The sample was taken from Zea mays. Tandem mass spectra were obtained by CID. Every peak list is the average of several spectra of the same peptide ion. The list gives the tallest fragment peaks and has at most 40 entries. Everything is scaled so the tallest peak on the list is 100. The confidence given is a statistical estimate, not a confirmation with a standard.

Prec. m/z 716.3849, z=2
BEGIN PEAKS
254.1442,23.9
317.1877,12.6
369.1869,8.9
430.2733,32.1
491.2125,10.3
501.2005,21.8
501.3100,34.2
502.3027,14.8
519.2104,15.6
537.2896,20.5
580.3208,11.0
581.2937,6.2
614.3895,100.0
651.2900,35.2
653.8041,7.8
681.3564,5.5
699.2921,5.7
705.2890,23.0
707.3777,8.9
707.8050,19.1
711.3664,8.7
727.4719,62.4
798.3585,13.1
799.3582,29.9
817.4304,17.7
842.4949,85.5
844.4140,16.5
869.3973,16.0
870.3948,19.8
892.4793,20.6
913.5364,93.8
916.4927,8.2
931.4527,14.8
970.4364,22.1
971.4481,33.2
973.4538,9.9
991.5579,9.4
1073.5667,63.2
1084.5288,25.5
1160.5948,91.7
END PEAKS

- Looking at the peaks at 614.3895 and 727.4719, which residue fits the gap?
  Delta = 113.0824; match: leucine or isoleucine (L/I) (residue mass 113.0841).

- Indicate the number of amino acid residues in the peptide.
  14 residues.

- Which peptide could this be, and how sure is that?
  ATVSC(cam)ADILALAAR (0.99)

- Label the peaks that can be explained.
  254.1442 (b(3)-H2O), 317.1877 (y(3)), 430.2733 (y(4)), 501.2005 (b(5)-H2O), 501.3100 (y(5)), 519.2104 (b(5)), 537.2896 (y(10)²⁺), 614.3895 (y(6)), 705.2890 (b(7)), 707.3777 (prec-H2O²⁺), 727.4719 (y(7)), 842.4949 (y(8)), 913.5364 (y(9)), 931.4527 (b(9)), 1073.5667 (y(10)), 1160.5948 (y(11))

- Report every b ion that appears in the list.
  b5, b7 and b9.